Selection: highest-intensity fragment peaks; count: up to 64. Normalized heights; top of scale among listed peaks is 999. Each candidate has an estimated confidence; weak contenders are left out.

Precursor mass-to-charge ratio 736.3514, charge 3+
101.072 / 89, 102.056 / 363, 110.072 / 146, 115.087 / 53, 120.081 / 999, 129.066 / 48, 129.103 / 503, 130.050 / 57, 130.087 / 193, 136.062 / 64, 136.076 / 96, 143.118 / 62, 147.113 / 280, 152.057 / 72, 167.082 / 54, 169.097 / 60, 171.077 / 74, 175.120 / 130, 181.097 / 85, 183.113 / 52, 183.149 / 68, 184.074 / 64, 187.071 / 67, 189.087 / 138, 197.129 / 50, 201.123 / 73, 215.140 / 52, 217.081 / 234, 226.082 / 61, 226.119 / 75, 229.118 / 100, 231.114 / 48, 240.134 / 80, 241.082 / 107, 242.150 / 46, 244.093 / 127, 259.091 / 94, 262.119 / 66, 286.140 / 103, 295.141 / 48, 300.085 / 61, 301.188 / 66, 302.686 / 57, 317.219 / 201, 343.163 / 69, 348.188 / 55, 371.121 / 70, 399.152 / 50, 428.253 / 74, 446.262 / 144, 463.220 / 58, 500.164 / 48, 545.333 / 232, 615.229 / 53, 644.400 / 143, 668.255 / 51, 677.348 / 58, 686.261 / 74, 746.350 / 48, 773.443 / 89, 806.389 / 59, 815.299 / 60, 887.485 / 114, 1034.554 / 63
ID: DMKLEELQGEDIETLDSNK - 90%
Formula: C91H151N23O38S
Monoisotopic mass: 2206.0311 Da
Bonds covered: 5 of 18
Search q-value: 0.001
Protein: Eukaryotic translation initiation factor 3 subunit A (eif3a, Q7RWT1)
Protein's organism: Neurospora crassa
Measured neutral mass: 2206.032 Da
Order not fixed by the main ion series: D1-I12, T14-L15, S17-N18
Fragment matches:
101.072,Q immonium
102.056,E immonium
129.103,y1-H2O+
130.087,y1-NH3+
147.113,y1+
348.188,y3+
463.220,y4+
677.348,y6+
806.389,y7+

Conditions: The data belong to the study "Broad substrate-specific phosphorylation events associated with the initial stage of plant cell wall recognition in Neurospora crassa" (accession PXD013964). Species of origin: Neurospora crassa. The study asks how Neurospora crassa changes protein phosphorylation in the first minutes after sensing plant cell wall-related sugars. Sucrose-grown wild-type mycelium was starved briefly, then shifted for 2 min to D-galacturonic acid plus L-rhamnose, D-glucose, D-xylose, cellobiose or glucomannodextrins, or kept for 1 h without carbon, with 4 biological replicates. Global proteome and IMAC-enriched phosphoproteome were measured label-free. The sample: strain: FGSC 2489; genotype: wild type; medium: Vogel's salts, pre-grown on 2% sucrose; treatment: D-galacturonic acid + L-rhamnose; dose: 1 mM each; time: 2 minute; extract: IMAC phosphopeptide enrichment. Digest: trypsin. Instrument of acquisition: Q Exactive.